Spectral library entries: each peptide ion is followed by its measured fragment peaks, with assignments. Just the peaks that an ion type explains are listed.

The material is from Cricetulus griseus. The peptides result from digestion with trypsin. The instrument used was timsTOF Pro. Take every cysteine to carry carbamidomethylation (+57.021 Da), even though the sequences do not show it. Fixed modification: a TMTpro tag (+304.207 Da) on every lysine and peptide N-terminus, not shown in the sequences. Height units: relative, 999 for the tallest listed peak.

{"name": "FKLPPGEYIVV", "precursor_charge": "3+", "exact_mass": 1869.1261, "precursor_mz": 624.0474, "ions": [[136.08, 905, "Imm-Y"], [442.80, 259, "b2++"], [452.28, 103, "b1"], [547.87, 113, "b4++"], [884.58, 106, "b2"], [969.67, 180, "a3"], [997.67, 832, "b3"], [1248.79, 240, "b6"], [1377.83, 999, "b7"], [1540.89, 191, "b8"]]}
Estimated probability: 0.99

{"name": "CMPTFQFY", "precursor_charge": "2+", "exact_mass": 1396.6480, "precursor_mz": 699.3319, "ions": [[104.05, 20, "Imm-M"], [120.08, 999, "Imm-F"], [136.08, 91, "Imm-Y"], [171.11, 55, "internal PT-CO"], [181.10, 35, "internal PT-H2O"], [199.11, 17, "internal PT"], [305.21, 16, "cleaved tag"], [437.25, 20, "a1"], [439.20, 21, "y3-H2O"], [465.24, 148, "b1"], [568.29, 50, "a2"], [596.28, 266, "b2"], [766.39, 50, "a4"], [776.37, 124, "b4-H2O"], [794.39, 237, "b4"], [913.46, 55, "a5"], [923.44, 25, "b5-H2O"], [941.45, 98, "b5"], [1041.52, 17, "a6"], [1069.51, 58, "b6"]]}
Estimated probability: 0.98

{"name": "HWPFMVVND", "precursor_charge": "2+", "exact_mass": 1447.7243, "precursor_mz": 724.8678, "ions": [[110.07, 119, "Imm-H"], [159.09, 999, "Imm-W"], [376.17, 42, "internal PFM"], [414.28, 99, "a1"], [442.27, 233, "b1"], [475.23, 45, "internal PFMV"], [600.35, 84, "a2"], [628.35, 443, "b2"], [716.35, 39, "parent-NH3++"], [844.48, 250, "a4"], [872.47, 522, "b4"], [975.52, 231, "a5"], [1003.51, 510, "b5"], [1074.59, 50, "a6"], [1102.59, 223, "b6"]]}
Estimated probability: 0.95

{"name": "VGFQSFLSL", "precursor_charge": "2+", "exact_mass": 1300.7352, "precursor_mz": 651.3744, "ions": [[120.08, 999, "Imm-F"], [219.13, 48, "y2"], [404.28, 113, "b1"], [461.30, 258, "b2"], [580.38, 99, "a3"], [608.37, 272, "b3"], [708.44, 33, "a4"], [736.43, 204, "b4"], [795.47, 49, "a5"], [805.45, 333, "b5-H2O"], [823.46, 347, "b5"], [942.53, 120, "a6"], [952.53, 56, "b6-H2O"], [970.53, 46, "b6"]]}
Estimated probability: 0.99